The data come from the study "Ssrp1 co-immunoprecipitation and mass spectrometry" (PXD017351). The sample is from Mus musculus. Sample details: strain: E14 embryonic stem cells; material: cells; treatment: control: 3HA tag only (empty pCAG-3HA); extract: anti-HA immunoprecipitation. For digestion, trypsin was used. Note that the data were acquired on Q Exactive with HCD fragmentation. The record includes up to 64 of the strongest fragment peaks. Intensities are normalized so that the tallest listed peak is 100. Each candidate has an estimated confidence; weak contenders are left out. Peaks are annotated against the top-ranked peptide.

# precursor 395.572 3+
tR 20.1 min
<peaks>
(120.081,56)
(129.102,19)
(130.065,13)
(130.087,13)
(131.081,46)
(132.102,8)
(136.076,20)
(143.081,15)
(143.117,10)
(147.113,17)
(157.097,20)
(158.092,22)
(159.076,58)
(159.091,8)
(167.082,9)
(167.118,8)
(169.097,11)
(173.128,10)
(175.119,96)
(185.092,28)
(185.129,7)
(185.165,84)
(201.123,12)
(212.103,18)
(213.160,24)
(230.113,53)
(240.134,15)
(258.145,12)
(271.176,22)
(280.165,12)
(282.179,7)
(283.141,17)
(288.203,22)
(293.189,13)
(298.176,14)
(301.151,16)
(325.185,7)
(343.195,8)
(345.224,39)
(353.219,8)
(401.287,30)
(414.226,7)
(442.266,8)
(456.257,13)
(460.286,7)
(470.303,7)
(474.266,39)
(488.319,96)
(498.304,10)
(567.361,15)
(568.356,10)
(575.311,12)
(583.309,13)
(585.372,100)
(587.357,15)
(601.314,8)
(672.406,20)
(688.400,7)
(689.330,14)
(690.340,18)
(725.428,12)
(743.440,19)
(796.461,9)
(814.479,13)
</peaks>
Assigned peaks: y1 (175.119); y2 (288.203); y3 (401.287); y4 (488.319); y5 (585.372); y5++ (293.189); y6 (672.406); y7 (743.440); y8 (814.479); b2 (213.160); b5 (442.266); y1-NH3 (158.092); y2-NH3 (271.176); y4-H2O (470.303); y5-H2O (567.361); y7-H2O (725.428); y8-H2O (796.461); b3-H2O (282.179); b4-H2O (353.219); a2 (185.165); internal SA-CO (131.081); internal AA (143.081); internal SP-CO (157.097); internal SA (159.076); internal SP-H2O (167.082); internal SL-CO (173.128); internal SP (185.092); internal SL (201.123); internal SAA-H2O (212.103); internal SAA (230.113); internal VSA-H2O (240.134); internal VSA (258.145); internal PSL-H2O (280.165); internal PSL (298.176); internal SAAA (301.151)
Suggested sequence: LVSAAASPSLIR
Probability correct: 0.99
Alternative assignments: none
Formula: C52H93N15O16 | Theoretical neutral mass: 1183.6925 Da | Backbone bonds with an ion: 9 of 11 | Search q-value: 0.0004 | From protein: Lamina-associated polypeptide 2, isoforms alpha/zeta (Tmpo, Q61033) | Residues: 302-313 | Species: Mus musculus | Residues whose order the peaks leave open: L1-V2, S3-A4